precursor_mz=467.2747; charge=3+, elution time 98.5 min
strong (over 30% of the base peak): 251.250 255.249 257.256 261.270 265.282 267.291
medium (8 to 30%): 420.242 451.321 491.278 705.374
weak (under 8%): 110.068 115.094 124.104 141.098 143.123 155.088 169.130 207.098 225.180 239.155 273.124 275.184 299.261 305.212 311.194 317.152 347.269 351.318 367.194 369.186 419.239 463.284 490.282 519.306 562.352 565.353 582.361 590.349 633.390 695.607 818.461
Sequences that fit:
#1 (+304.21)-DAVDLMK(+304.21) [99%]
Formula: C49[13C]14H108N10[15N]4O18S | Monoisotopic mass: 1398.8038 Da | Bond coverage: 6 of 6 | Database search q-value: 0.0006 | Protein: Biphenyl hydrolase like (Bphl, G3IEG5) | Protein positions: 120-126
Annotated peaks: 420.242 -> b1 | 451.321 -> y1 | 463.284 -> a2 | 491.278 -> b2 | 562.352 -> a3 | 582.361 -> y2 | 590.349 -> b3 | 705.374 -> b4 | 818.461 -> b5

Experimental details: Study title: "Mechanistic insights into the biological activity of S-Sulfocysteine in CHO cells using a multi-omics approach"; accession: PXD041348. The biological source of the sample is Cricetulus griseus. The sample: run type: fraction series; strain: CHO-K1 GS; material: cells; extract: tryptic peptides, high pH reversed-phase fraction; fraction: fraction 2. Proteolysis: trypsin. The spectra were recorded on timsTOF Pro.